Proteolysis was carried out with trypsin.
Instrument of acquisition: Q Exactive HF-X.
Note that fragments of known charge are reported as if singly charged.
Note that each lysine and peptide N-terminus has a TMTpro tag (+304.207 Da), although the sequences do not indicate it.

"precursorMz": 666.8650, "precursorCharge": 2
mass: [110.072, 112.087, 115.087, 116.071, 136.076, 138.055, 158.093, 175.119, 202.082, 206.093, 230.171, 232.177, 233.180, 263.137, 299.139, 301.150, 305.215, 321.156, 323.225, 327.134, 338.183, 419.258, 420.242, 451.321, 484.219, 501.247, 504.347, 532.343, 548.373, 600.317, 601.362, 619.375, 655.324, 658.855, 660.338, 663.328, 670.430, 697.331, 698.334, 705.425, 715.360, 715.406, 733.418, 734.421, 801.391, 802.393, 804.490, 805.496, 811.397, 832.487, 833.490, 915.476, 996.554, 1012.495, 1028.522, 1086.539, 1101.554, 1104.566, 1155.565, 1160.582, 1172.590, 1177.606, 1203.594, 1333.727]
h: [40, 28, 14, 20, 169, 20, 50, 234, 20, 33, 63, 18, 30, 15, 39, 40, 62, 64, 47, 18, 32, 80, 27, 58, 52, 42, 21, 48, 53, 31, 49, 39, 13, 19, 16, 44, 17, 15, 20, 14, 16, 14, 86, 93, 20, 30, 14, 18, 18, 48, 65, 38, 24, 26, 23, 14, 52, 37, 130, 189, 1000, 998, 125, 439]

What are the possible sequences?
  NISNVYYR: 99%

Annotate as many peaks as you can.
112.087  immonium R-NH3
136.076  immonium Y
158.093  y1-NH3+
175.119  y1+
301.150  int. SNV
305.215  tag ion
321.156  y2-NH3+
338.183  y2+
419.258  b1+
484.219  y3-NH3+
501.247  y3+
504.347  a2+
532.343  b2+
600.317  y4+
601.362  b3-H2O+
619.375  b3+
697.331  y5-NH3+
705.425  a4+
715.406  b4-H2O+
733.418  b4+
801.391  y6+
804.490  a5+
832.487  b5+

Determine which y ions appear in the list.
y1, y2, y3, y4 and y6.

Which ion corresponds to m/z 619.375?
At m/z 619.375: b3+, corresponding to the first 3 residues (NIS), charge 1+.

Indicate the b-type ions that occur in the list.
b1, b2, b3, b4 and b5.